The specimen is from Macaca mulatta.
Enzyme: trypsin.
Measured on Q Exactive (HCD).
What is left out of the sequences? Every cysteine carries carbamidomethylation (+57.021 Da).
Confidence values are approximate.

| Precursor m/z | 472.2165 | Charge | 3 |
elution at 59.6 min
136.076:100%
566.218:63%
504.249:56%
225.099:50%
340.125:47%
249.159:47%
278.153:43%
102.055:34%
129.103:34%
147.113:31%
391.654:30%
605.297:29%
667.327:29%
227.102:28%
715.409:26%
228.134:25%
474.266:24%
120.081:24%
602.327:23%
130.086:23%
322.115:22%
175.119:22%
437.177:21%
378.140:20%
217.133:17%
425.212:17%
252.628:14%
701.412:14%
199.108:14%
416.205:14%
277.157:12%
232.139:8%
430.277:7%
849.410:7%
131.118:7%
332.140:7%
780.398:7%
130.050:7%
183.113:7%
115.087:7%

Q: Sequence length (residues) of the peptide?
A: The peptide is 12 residues long.

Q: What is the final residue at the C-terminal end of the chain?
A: The residue is lysine (K).

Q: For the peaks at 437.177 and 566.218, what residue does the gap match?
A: Peak-to-peak difference 129.041; matches glutamate (E), residue mass 129.043.

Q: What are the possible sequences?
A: SHDPEPFTPEMK
Reliability: 99%

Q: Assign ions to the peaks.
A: 147.113 = y1, 278.153 = y2, 504.249 = y4, 252.628 = y4^2, 605.297 = y5, 849.410 = y7, 425.212 = y7^2, 225.099 = b2, 340.125 = b3, 437.177 = b4, 566.218 = b5, 332.140 = b6^2, 129.103 = y1-H2O, 130.086 = y1-NH3, 416.205 = y7-H2O^2, 322.115 = b3-H2O, 199.108 = internal TP, 227.102 = internal PE, 102.055 = immonium E, 120.081 = immonium F